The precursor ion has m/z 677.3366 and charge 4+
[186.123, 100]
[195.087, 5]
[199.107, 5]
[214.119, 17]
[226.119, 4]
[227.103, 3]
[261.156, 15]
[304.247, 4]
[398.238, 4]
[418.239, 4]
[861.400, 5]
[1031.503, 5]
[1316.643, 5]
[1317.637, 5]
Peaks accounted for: y2 +KN (261.156), y11 (1316.643), b2 +NV (214.119), a2 (186.123), int(GH) (195.087), int(PE-CO) (199.107), int(PE) (227.103), y11 iso1 (1317.637)
Likeliest peptide: NVGSQFGHFVGIFPEKC[+57.0215]SFHGIKN 0.60; else something else 0.40
Observed mass: 2705.317 Da

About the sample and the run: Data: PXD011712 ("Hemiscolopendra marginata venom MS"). Sample from Hemiscolopendra marginata. The sample: material: whole venom; treatment: spiked with E. coli protein standards. Proteins were proteolysed with trypsin. Acquisition instrument: Q Exactive.